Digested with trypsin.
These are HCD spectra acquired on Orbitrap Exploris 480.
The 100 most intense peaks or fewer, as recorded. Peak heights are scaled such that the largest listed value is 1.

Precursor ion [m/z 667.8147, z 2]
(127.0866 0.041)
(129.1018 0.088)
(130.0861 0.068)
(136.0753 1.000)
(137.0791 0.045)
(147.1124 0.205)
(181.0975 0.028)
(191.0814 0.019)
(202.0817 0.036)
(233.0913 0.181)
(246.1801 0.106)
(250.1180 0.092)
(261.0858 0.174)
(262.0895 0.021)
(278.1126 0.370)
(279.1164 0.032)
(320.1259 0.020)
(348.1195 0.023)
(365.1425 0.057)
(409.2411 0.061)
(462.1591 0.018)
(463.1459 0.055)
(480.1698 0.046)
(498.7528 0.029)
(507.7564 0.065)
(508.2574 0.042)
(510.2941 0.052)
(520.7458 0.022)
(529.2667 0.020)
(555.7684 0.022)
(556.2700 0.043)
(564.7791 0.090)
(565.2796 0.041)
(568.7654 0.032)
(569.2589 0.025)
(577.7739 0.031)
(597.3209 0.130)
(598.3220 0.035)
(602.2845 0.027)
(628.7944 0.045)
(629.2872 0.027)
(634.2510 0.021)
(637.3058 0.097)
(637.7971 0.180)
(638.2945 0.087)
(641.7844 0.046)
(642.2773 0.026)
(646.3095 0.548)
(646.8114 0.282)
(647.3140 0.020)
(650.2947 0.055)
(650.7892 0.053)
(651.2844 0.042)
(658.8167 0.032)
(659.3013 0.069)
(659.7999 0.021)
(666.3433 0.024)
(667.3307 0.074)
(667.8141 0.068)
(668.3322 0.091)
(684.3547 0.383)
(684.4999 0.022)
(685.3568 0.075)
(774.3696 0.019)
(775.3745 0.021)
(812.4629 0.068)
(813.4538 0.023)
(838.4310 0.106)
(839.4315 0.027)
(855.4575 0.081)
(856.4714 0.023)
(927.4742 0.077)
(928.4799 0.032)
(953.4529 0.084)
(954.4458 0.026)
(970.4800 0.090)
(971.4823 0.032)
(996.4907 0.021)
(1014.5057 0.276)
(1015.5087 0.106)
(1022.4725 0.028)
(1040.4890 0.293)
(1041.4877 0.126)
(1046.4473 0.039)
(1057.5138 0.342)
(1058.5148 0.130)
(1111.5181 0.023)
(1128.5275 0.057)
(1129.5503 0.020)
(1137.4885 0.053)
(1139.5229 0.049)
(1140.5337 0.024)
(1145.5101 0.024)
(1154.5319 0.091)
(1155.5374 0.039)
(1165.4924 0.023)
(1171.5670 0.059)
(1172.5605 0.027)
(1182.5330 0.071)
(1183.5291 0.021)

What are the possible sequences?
{"YNSDK(carb)SSTYVK": "90%"}

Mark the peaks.
136.0753 (immonium Y), 684.3547 (y6+), 278.1126 (b2+), 1057.5138 (y9+), 1040.4890 (y9-NH3+), 147.1124 (y1+), 261.0858 (b2-NH3+), 1058.5148 (y9+ isotope), 597.3209 (y5+), 1041.4877 (y9-NH3+ isotope), 838.4310 (y7-NH3+), 246.1801 (y2+), 250.1180 (a2+), 1154.5319 (y10-NH3+), 970.4800 (y8+), 129.1018 (y1-H2O+), 953.4529 (y8-NH3+), 855.4575 (y7+), 685.3568 (y6+ isotope), 659.3013 (precursor-NH3++), 130.0861 (y1-NH3+), 667.8141 (precursor++), 409.2411 (y3+), 1171.5670 (y10+), 365.1425 (b3+), 463.1459 (b4-NH3+), 510.2941 (y4+), 480.1698 (b4+), 137.0791 (immonium Y isotope), 1155.5374 (y10-NH3+ isotope), 202.0817 (internal NS), 598.3220 (y5+ isotope), 971.4823 (y8+ isotope), 279.1164 (b2+ isotope), 658.8167 (precursor-H2O++), 577.7739 (y10-NH3++), 839.4315 (y7-NH3+ isotope), 1172.5605 (y10+ isotope), 348.1195 (b3-NH3+), 520.7458 (y9-NH3++), 262.0895 (b2-NH3+ isotope), 659.7999 (precursor-NH3++ isotope), 634.2510 (b5-NH3+), 529.2667 (y9++), 462.1591 (b4-H2O+)

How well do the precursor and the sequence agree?
The error is -0.1 ppm relative to the theoretical m/z of 667.8148.